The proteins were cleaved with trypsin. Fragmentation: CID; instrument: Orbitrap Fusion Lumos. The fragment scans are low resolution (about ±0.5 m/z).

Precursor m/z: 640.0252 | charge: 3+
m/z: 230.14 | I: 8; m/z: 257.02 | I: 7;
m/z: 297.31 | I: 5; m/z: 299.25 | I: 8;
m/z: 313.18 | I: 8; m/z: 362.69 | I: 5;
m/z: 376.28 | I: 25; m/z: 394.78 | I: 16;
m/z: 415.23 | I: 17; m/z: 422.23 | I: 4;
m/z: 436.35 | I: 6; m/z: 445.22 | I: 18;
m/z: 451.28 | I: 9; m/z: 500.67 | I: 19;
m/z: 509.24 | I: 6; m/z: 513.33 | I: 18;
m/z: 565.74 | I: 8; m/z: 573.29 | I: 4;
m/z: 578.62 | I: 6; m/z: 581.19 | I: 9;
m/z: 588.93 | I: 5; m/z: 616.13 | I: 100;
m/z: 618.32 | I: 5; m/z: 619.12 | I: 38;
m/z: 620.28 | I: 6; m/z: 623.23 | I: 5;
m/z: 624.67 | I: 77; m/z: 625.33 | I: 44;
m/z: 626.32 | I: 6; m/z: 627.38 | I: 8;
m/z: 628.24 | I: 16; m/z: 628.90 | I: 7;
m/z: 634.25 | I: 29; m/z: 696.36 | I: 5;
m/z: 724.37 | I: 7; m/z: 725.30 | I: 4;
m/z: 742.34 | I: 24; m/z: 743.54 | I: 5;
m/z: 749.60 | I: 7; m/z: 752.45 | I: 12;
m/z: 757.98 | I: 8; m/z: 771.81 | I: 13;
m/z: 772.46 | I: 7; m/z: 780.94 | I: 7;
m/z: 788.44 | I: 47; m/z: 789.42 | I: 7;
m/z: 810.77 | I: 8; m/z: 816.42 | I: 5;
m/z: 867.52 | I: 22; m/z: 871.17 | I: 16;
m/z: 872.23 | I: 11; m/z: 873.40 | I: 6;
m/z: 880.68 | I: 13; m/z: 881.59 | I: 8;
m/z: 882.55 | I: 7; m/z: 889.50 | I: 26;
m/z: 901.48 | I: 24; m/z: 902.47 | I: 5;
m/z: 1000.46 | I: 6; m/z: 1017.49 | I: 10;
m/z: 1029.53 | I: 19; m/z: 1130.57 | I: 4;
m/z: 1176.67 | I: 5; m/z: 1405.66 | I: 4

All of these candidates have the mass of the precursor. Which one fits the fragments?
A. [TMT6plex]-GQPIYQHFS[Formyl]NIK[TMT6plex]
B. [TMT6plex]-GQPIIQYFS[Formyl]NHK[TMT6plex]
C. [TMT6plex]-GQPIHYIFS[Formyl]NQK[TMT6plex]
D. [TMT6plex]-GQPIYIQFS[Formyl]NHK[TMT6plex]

[TMT6plex]-GQPIYIQFS[Formyl]NHK[TMT6plex], choice D. Ion matches (b and y): 9 for A, 15 for B, 9 for C and 21 for D.

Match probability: 0.90
What each peak is: 376.28 y1, 513.33 y2, 627.38 y3, 742.34 y4, 889.50 y5, 445.22 y5²⁺, 1017.49 y6, 509.24 y6²⁺, 1130.57 y7, 565.74 y7²⁺, 752.45 y10²⁺, 816.42 y11²⁺, 415.23 b2, 625.33 b4, 788.44 b5, 394.78 b5²⁺, 901.48 b6, 451.28 b6²⁺, 1029.53 b7, 1176.67 b8, 588.93 b8²⁺, 1405.66 b10, 771.81 b11²⁺, 724.37 y4-H2O, 1000.46 y6-NH3, 634.25 prec-H2O³⁺, 626.32 b4 13C, 725.30 y4-H2O 13C, 743.54 y4 13C, 789.42 b5 13C, 902.47 b6 13C